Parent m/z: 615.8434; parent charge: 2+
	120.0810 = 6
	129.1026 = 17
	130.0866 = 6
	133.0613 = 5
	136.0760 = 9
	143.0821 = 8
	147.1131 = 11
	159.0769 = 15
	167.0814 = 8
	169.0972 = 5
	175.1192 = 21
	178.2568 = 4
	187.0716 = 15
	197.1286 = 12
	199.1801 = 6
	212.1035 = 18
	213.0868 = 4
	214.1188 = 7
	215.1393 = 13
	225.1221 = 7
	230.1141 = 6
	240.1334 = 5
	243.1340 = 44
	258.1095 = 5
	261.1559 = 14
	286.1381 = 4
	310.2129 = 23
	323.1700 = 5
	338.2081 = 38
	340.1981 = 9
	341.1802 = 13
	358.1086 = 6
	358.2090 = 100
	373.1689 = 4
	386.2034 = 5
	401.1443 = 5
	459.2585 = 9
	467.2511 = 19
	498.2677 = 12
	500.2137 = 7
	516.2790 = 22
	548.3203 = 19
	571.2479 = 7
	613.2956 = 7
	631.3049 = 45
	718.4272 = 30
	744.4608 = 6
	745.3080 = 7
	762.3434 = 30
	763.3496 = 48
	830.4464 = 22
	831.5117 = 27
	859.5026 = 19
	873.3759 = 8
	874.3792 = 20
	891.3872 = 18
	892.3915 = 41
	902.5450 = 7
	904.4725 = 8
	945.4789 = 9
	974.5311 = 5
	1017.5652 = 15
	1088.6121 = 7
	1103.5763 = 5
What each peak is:
- y1+, 175.1192
- y4+, 548.3203
- y6+, 718.4272
- y7+, 831.5117
- y8+, 902.5450
- y9+, 1017.5652
- y10+, 1088.6121
- b2+, 143.0821
- b3+, 214.1188
- Imm-Y, 136.0760
Putative IDs:
#1 AAADALGLPLYR | 0.99
Precursor mass error: -3.7 ppm
Share of listed intensity explained: 16%
Cleavages seen: 7 of 11
Observed mass: 1229.672 Da

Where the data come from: The sample is from Moorella thermoacetica ATCC 39073. Experimental condition: strain: ATCC 39073. For digestion, trypsin was used. Precursors were fragmented using HCD; instrument: Orbitrap Fusion Lumos.